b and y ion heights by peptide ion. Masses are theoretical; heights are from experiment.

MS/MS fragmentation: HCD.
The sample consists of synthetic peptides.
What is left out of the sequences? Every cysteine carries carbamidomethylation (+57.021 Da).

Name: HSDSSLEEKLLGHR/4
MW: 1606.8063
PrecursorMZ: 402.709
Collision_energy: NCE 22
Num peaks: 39
156.593 3 y2^2
175.119 5 y1
185.103 3 y3^2
225.098 3 b2
241.645 2 y4^2
257.598 1 b5^2
284.840 2 y7^3
298.187 1 y5^2
312.178 4 y2
314.140 1 b6^2
327.854 4 y8^3
340.125 6 b3
362.235 9 y6^2
365.549 19 y9^3
369.199 28 y3
378.662 1 b7^2
394.559 3 y10^3
423.570 2 y11^3
426.756 26 y7^2
427.157 16 b4
461.912 1 y12^3
478.572 1 b13^3
482.283 83 y4
490.923 2 y13^3
491.277 100 y8^2
507.230 1 b9^2
514.189 59 b5
547.819 41 y9^2
563.772 14 b10^2
591.336 5 y10^2
595.367 11 y5
627.273 11 b6
634.852 3 y11^2
692.365 1 y12^2
723.462 3 y6
756.316 3 b7
852.505 1 y7
885.358 3 b8
1013.453 1 b9

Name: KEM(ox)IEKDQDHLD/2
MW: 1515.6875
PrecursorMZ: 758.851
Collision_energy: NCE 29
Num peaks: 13
384.188 30 y3
405.180 6 b3
627.273 21 y5
630.282 15 y10^2
635.790 63 b10^2
647.307 11 b5
692.332 100 b11^2
694.804 20 y11^2
742.300 12 y6
870.395 12 y7
890.429 11 b7
999.438 11 y8
1133.514 13 b9

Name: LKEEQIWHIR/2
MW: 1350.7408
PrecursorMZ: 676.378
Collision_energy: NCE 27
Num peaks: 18
175.119 24 y1
242.186 37 b2
288.203 19 y2
371.229 16 b3
425.262 31 y3
500.271 8 b4
555.788 26 y8^2
611.341 60 y4
619.836 64 y9^2
628.330 8 b5
724.425 30 y5
741.414 17 b6
852.484 32 y6
927.493 10 b7
981.526 36 y7
1064.552 10 b8
1110.569 100 y8
1177.636 11 b9

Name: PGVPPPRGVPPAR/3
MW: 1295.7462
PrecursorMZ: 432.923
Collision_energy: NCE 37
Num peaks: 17
155.081 77 b2
175.119 38 y1
254.150 9 b3
343.209 1 y3
351.203 6 b4
351.208 6 b7^2
376.730 1 y7^2
425.256 11 y8^2
440.262 12 y4
473.783 44 y9^2
522.309 100 y10^2
539.330 2 y5
571.843 6 y11^2
596.352 18 y6
600.354 42 y12^2
701.409 1 b7
946.558 1 y9

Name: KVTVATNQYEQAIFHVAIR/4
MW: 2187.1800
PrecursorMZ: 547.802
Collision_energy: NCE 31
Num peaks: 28
175.119 29 y1
228.171 5 b2
288.203 11 y2
298.187 22 y5^2
329.218 17 b3
357.711 23 b7^2
359.240 31 y3
371.722 28 y6^2
421.740 19 b8^2
428.264 29 y7^2
449.579 7 y11^3
458.309 34 y4
463.782 39 y8^2
499.324 13 b5
503.272 6 b9^2
527.811 59 y9^2
592.333 90 y10^2
595.367 57 y5
600.372 38 b6
667.341 16 b12^2
673.864 100 y11^2
714.414 21 b7
737.894 17 y12^2
742.436 98 y6
842.473 30 b8
855.520 29 y7
926.557 35 y8
1054.616 12 y9

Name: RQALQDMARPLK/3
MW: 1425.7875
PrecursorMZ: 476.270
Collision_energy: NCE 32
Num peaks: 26
147.113 77 y1
178.606 2 b3^2
235.148 6 b4^2
260.197 14 y2
285.167 19 b2
292.698 3 y5^2
299.177 6 b5^2
356.204 100 b3
356.690 4 b6^2
357.250 35 y3
358.218 17 y6^2
415.731 5 y7^2
469.288 99 b4
479.761 3 y8^2
513.351 10 y4
535.780 21 b9^2
584.306 5 b10^2
584.388 51 y5
597.347 15 b5
640.848 31 b11^2
712.374 52 b6
715.428 30 y6
830.455 51 y7
843.414 3 b7
914.451 2 b8
958.514 10 y8